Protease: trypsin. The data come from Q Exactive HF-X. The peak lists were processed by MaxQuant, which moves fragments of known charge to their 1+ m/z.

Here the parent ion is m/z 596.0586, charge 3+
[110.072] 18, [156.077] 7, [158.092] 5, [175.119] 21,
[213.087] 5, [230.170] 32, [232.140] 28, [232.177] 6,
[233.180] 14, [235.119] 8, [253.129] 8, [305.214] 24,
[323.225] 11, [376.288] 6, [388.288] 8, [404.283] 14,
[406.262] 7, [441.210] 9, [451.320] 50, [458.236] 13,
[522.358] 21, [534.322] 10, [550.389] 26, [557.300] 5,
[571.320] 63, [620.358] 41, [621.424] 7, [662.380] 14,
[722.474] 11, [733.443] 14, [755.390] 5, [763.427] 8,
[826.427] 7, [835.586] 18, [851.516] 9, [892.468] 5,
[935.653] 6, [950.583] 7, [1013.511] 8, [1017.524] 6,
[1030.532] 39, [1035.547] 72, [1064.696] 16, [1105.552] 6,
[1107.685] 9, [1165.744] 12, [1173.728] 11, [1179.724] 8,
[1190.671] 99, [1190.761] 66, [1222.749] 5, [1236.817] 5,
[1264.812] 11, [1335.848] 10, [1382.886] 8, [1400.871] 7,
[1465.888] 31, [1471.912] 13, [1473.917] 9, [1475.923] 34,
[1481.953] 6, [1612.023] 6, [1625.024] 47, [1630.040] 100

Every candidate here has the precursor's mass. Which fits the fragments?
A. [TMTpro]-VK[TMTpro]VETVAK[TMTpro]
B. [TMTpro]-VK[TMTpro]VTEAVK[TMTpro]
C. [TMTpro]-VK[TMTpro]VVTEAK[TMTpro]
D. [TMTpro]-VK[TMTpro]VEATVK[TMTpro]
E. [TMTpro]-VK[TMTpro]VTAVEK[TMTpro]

A, [TMTpro]-VK[TMTpro]VETVAK[TMTpro].

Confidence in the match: 0.99
Matched peaks:
305.214	tag ion
376.288	a1
404.283	b1
451.320	y1
522.358	y2
621.424	y3
722.474	y4
851.516	y5
935.653	b3
950.583	y6
1064.696	b4
1165.744	b5
1236.817	a6
1264.812	b6
1335.848	b7
1382.886	y7